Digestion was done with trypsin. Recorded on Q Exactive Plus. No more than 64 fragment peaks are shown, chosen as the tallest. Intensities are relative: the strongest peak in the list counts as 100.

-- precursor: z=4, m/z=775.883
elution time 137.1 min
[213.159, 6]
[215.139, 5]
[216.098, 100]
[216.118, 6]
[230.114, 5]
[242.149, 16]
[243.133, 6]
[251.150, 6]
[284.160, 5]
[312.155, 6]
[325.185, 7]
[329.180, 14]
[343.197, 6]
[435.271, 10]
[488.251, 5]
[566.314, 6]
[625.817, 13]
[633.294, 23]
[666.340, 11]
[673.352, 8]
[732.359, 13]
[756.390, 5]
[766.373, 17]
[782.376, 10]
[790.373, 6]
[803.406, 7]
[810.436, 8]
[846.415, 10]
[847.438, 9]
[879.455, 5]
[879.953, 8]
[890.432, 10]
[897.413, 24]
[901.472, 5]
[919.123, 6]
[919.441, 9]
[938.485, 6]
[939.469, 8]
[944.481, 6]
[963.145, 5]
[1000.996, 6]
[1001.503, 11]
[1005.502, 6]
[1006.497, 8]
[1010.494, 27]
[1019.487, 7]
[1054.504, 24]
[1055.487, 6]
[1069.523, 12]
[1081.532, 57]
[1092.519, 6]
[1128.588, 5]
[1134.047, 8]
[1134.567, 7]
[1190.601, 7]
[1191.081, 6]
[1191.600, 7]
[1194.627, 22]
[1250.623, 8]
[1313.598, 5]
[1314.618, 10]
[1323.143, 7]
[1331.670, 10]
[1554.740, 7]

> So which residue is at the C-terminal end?
That is arginine (R).

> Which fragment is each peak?
b2 216.098 | y9 1081.532 | y8 1010.494 | y7 897.413 | y10 1194.627 | y6 766.373 | int(QI) 242.149 | b3 329.180 | y19++ 1069.523 | y11++ 666.340 | b18-H2O++ 1001.503 | y11 1331.670 | y3 435.271 | y16++ iso1 879.953 | y20++ 1134.047 | y21++ 1190.601 | int(IQT-H2O) 325.185 | int(IQT) 343.197 | y18++ 1000.996 | b3-NH3 312.155 | int(HL) 251.150 | int(LE) 243.133 | int(QT) 230.114 | int(LE-CO) 215.139 | y16++ 879.455

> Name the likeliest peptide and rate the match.
SQIQTYLEHNEGAGLQHLALMSEDIFR [0.99]

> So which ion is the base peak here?
m/z: 216.098 | Ion: b2 | Description: the first 2 residues (SQ), charge 1+

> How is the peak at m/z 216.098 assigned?
Assignment for m/z 216.098: b2, i.e. the first 2 residues (SQ), charge 1+.

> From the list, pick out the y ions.
y3, y6, y7, y8, y9, y10, y11, y16, y18, y19, y20 and y21.